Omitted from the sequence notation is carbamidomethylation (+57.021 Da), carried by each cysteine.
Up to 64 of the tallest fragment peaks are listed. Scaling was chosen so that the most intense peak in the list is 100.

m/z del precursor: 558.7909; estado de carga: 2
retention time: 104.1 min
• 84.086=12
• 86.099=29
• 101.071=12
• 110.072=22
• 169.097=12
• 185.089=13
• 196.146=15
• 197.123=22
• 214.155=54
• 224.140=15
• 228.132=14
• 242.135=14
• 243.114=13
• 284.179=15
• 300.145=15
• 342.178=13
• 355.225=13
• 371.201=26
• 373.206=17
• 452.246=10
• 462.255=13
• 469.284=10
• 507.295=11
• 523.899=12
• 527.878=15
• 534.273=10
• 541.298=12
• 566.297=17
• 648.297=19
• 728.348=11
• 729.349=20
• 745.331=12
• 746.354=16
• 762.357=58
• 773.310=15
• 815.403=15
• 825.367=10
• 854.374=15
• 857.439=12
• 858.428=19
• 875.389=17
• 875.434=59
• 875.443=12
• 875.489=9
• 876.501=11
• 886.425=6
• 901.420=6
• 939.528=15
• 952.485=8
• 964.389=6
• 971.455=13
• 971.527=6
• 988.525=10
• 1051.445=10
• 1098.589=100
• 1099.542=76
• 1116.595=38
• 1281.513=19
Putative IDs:
1. QILNNYSHK [99%]
Mods: none
Calculated monoisotopic mass: 1115.5724 Da
Error: -4.6 ppm
Intensity explained: 48%
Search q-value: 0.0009
Measured neutral mass: 1115.567 Da
Peak annotations: 86.10 = Imm-L/I | 101.07 = a(1) | 110.07 = Imm-H | 214.16 = a(2) | 224.14 = b(2)-H2O | 228.13 = internal-LN | 284.18 = y(2) | 342.18 = internal-LNN | 355.23 = b(3) | 371.20 = y(3) | 452.25 = b(4)-NH3 | 469.28 = b(4) | 534.27 = y(4) | 566.30 = b(5)-NH3 | 648.30 = y(5) | 728.35 = b(6)-H2O | 729.35 = b(6)-NH3 | 745.33 = y(6)-NH3 | 746.35 = b(6) | 762.36 = y(6) | 815.40 = b(7)-H2O | 857.44 = y(7)-H2O | 858.43 = y(7)-NH3 | 875.43 = y(7) | 952.49 = b(8)-H2O | 971.53 = y(8)-NH3 | 988.53 = y(8)

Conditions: Sample conditions: organism: Helicobacter pylori. Protease: trypsin.